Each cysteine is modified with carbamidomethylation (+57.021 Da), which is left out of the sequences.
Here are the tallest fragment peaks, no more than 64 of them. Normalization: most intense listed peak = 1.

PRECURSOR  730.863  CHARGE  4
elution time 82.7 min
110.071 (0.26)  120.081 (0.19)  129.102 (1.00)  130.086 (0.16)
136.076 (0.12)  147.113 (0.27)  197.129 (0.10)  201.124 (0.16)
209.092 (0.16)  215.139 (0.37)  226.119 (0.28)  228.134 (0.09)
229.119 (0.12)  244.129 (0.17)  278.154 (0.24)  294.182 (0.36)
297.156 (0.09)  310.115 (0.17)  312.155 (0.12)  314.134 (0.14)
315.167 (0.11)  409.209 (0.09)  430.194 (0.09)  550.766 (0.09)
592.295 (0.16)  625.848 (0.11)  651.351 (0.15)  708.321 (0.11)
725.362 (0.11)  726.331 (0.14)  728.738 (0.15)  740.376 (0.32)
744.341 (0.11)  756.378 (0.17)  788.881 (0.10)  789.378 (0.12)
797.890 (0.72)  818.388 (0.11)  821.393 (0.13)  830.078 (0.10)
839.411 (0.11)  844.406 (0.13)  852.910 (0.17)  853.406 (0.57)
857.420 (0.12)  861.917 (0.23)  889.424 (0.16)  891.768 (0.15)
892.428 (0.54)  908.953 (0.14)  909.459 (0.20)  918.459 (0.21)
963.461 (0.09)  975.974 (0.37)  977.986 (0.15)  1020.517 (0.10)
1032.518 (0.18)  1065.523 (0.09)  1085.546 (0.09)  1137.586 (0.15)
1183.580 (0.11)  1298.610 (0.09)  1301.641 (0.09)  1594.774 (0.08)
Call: EISPDTTLLDLQN(deam)NDISELRKDDFK (95%)
PTMs: deamidation on N13
Chemical formula: C125H202N32O48
Monoisotopic mass: 2919.4349 Da
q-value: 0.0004
Taxon: Mus musculus
Order not fixed by the main ion series: E1-T7, N14-D15, S17-D22
Fragment ions: 120.08 (imm. F), 129.10 (y1-H2O), 130.09 (y1-NH3), 147.11 (y1), 201.12 (internal-IS), 215.14 (a2), 229.12 (internal-LD), 244.13 (internal-KD), 294.18 (y2), 312.16 (b3-H2O), 314.13 (internal-PDT), 409.21 (y3), 430.19 (internal-NDIS), 625.85 (y10++), 726.33 (b7-H2O), 740.38 (y12++), 744.34 (b7), 788.88 (y13-H2O++), 789.38 (y13-NH3++), 797.89 (y13++), 839.41 (b8-H2O), 852.91 (y14-H2O++), 853.41 (y14-NH3++), 857.42 (b8), 861.92 (y14++), 909.46 (y15-H2O++), 918.46 (y15++), 975.97 (y16++), 1032.52 (y17++), 1085.55 (b10), 1137.59 (y9), 1594.77 (y13)

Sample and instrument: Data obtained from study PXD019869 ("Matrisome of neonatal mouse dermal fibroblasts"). Species: Mus musculus. The sample: material: extracellular matrix deposited by neonatal dermal fibroblasts; genotype: Spag17 heterozygous; extract: decellularized matrix, urea solubilized, deglycosylated, Lys-C/trypsin digest. Digestion of the proteins employed trypsin. Mass spectrometer used: LTQ Orbitrap Velos.